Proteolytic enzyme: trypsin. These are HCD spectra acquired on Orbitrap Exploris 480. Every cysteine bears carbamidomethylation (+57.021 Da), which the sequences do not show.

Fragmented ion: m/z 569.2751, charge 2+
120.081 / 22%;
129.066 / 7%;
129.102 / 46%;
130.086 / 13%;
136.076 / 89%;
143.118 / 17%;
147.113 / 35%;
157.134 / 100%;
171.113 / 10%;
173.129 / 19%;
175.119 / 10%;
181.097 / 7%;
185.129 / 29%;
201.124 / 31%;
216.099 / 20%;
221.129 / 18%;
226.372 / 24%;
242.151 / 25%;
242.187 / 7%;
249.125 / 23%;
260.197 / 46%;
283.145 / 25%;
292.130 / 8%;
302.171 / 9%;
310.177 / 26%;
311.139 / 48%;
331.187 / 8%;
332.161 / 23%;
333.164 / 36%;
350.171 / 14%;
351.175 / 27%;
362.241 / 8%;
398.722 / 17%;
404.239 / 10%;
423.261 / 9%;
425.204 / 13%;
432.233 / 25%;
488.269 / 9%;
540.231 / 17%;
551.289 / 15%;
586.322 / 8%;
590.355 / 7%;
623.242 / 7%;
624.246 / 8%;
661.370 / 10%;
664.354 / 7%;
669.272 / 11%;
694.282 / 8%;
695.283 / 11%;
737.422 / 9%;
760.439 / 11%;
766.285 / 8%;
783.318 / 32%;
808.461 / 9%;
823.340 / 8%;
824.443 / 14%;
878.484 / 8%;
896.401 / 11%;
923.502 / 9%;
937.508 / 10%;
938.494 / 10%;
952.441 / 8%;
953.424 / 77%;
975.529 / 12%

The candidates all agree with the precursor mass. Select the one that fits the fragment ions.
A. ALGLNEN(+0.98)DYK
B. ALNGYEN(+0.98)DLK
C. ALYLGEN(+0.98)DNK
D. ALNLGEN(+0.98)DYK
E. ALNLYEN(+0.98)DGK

A

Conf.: 0.99
Ions assigned: y1 (147.113), y2 (310.177), y3 (425.204), y4 (540.231), y5 (669.272), y6 (783.318), y7 (896.401), y8 (953.424), b2 (185.129), b3 (242.151), y1-H2O (129.102), y1-NH3 (130.086), y6-NH3 (766.285), a2 (157.134), Y immonium (136.076)